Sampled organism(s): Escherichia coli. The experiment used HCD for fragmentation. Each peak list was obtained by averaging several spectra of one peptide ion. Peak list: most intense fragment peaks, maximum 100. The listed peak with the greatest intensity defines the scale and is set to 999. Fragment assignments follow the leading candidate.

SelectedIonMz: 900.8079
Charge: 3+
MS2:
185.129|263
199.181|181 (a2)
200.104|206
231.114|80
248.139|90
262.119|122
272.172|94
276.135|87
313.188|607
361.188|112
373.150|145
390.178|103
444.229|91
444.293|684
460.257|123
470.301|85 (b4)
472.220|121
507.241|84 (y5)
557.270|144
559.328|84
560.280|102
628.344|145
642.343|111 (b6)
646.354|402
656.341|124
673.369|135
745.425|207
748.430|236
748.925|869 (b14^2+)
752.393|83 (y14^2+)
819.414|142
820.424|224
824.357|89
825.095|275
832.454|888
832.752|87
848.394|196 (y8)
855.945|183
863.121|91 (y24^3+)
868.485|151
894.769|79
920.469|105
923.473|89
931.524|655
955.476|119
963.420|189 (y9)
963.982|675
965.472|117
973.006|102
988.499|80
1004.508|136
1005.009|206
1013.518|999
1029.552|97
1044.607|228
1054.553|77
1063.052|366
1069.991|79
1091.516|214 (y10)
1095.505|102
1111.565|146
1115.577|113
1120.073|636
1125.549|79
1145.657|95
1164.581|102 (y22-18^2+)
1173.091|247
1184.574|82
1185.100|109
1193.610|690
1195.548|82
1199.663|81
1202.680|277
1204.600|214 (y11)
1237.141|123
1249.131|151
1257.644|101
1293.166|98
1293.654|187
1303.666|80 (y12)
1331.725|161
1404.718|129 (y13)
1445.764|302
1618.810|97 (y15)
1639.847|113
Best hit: LLKDGDIVN(deam)IDVTVIKDGFHGDTSK
Conf.: probable
Not ruled out: none close
Elemental formula: C119H194N30O41; Calculated monoisotopic mass: 2699.4018 Da; Bond coverage: 12 of 24; Organism: Escherichia coli